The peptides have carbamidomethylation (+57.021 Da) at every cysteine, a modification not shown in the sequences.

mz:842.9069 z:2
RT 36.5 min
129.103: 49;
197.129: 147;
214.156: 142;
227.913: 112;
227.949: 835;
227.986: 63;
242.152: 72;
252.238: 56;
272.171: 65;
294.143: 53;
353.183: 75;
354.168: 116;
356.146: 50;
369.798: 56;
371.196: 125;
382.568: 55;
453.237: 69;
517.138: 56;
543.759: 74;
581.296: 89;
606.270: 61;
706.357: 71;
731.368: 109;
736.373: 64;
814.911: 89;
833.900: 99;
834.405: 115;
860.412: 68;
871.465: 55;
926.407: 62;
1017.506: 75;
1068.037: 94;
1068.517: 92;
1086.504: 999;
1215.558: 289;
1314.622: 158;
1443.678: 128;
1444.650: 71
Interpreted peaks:
- 731.368: y6
- 860.412: y7 +E
- 1086.504: y9 +PE
- 543.759: y9++
- 1215.558: y10 +E
- 1314.622: y11 +V
- 1443.678: y12 +E
- 242.152: b2 +QL
- 371.196: b3 +E
- 1068.517: y9-H2O
- 353.183: b3-H2O
- 354.168: b3-NH3
- 453.237: b4-NH3
- 581.296: b5-H2O
- 214.156: a2
- 833.900: p-H2O++
- 834.405: p-NH3++
- 356.146: int(EPE)
Proposed peptide: QLEVEPEEAELENR [90%]
Molecular formula: C70H113N19O29
Precursor mass error: +2.4 ppm
Explained intensity: 57%
Bonds covered: 6 of 13
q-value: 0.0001
Protein: Lon protease homolog, mitochondrial (Lonp1, A0AAX6Q385)
Protein's organism: Heterocephalus glaber

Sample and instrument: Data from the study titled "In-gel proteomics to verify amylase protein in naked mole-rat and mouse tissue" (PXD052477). Organisms in this study: Mus musculus and Heterocephalus glaber. Digestion protease: trypsin. Acquisition details: instrument Orbitrap Exploris 480, fragmentation HCD.